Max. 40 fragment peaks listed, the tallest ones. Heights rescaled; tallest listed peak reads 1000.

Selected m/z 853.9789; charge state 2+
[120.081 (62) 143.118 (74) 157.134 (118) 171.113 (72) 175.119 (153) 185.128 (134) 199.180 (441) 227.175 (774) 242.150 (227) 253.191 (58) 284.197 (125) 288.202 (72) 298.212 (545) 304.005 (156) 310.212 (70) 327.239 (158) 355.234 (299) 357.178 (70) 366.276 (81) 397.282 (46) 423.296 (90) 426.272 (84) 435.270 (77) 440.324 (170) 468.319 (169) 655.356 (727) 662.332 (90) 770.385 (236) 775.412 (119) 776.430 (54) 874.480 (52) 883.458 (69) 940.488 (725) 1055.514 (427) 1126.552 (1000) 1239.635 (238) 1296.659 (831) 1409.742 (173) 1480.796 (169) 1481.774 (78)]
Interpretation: LLALGIADGIDGYFLR
Match confidence: very high
Alternative assignments: none found
Molecular formula: C80H127N19O22; Theoretical neutral mass: 1705.9403 Da; Share of listed intensity explained: 86%; Cleavages seen: 13 of 15; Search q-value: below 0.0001; Measured neutral mass: 1705.943 Da; Order not shown by the fragments: G12-Y13
Fragment annotation:
120.08 → immonium F
143.12 → int(LG-CO)
157.13 → int(LA-CO)
171.11 → int(LG)
175.12 → y1
185.13 → int(LA)
199.18 → a2
227.18 → b2
242.15 → int(ALG)
284.20 → int(LGI)
288.20 → y2
298.21 → b3
355.23 → int(LALG)
357.18 → int(GIAD)
435.27 → y3
440.32 → a5
468.32 → b5
655.36 → y5
770.39 → y6
883.46 → y7
940.49 → y8
1055.51 → y9
1126.55 → y10
1239.64 → y11
1296.66 → y12
1409.74 → y13

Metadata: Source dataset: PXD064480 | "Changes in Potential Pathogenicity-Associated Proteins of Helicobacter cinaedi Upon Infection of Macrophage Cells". Sample origin: Helicobacter cinaedi CCUG 18818 = ATCC BAA-847. Sample conditions: strain: ATCC BAA-847. Proteolysis: trypsin. The measurements were made on Q Exactive HF.